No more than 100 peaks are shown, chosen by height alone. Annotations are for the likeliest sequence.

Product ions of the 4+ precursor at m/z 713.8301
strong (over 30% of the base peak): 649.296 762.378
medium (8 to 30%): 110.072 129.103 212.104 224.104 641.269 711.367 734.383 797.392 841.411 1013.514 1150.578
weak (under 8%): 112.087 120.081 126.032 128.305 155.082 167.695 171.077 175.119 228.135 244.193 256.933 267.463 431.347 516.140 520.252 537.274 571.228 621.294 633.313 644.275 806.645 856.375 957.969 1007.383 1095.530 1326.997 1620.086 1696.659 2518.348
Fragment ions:
| m/z | ion |
|---|---|
| 175.119 | y1 |
| 520.252 | b4 |
| 649.296 | b5 |
| 762.378 | b6 |
| 1013.514 | y10-H3PO4 |
| 1150.578 | y11-H3PO4 |
| 711.367 | y14-H3PO4^2 |
| 797.392 | y16-H3PO4^2 |
| 841.411 | b7-H2O |
| 734.383 | a6 |
| 155.082 | internal GP |
| 212.104 | internal PN |
| 110.072 | imm. H |
| 112.087 | imm. R-NH3 |
| 120.081 | imm. F |
Sequences that fit: {"SREFEIPNTSGDASIHGPKGS(ph)FEGPR": "90%"}
Molecular formula: C119H183N36O44P
Calculated monoisotopic mass: 2851.2927 Da
Error: -0.5 ppm
Backbone bonds with an ion: 4 of 25
Protein: PDZ domain-containing protein (A0A913X8C2)
Protein positions: 372-397
Neutral mass: 2851.291 Da
Order not fixed by the main ion series: S1-F4, P7-P25

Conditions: Species of origin: Exaiptasia diaphana. Recorded for this sample: material: whole anemones; extract: TiO2 phosphopeptide enrichment after high pH fractionation. The protein sample was treated with trypsin for digestion. Note that fragments of known charge are reported as if singly charged.